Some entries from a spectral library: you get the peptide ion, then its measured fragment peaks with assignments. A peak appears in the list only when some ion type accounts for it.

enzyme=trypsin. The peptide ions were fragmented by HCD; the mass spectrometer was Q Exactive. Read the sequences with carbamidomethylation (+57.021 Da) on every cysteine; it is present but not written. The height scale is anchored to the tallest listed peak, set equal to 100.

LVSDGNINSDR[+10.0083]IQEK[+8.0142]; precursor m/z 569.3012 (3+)
(101.07, 9%) imm Q,(137.12, 29%) y1-H2O,(155.13, 17%) y1,(185.17, 100%) a2,(203.07, 15%) internal SD,(213.16, 23%) b2,(266.16, 9%) y2-H2O,(284.17, 8%) y2,
(287.10, 6%) internal DGN,(374.13, 15%) internal SDGN,(395.20, 5%) y3-NH3,(646.34, 14%) y11++,(703.85, 5%) y12++,(738.36, 6%) y13-H2O++,(738.86, 7%) y13-NH3++,(747.37, 41%) y13++,
(893.47, 7%) y7,(990.49, 5%) y8-NH3,(1007.52, 25%) y8
Confidence: 0.99

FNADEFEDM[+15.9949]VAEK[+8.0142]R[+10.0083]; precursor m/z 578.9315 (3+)
(102.06, 8%) imm E,(120.08, 100%) imm F,(158.09, 5%) internal NA-CO,(159.08, 5%) internal AD-CO,(185.13, 13%) y1,(186.09, 5%) internal NA,(187.07, 5%) internal AD,(245.09, 7%) b2-NH3,
(262.12, 12%) b2,(316.11, 4%) internal ADE,(321.24, 8%) y2,(441.73, 5%) y7++,(450.28, 3%) y3,(521.32, 8%) y4,(620.38, 6%) y5,(635.30, 3%) y10-H2O++,
(644.30, 5%) y10++,(737.33, 6%) y12++,(818.44, 7%) y7-CH4SO,(882.45, 5%) y7,(947.49, 5%) y8-CH4SO
Confidence: 0.99

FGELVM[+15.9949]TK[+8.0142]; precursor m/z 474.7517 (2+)
(102.06, 9%) imm E,(120.08, 100%) imm F,(137.12, 20%) y1-H2O,(155.13, 7%) y1,(159.08, 2%) internal GE-CO,(177.10, 9%) a2,(187.07, 2%) internal GE,(205.10, 13%) b2,
(256.17, 5%) y2,(300.16, 4%) internal GEL,(334.14, 5%) b3,(339.21, 7%) y3-CH4SO,(403.21, 9%) y3,(438.28, 4%) y4-CH4SO,(502.28, 4%) y4,(615.36, 3%) y5,
(680.41, 3%) y6-CH4SO,(737.43, 6%) y7-CH4SO,(744.41, 3%) y6,(801.42, 8%) y7
Confidence: 0.99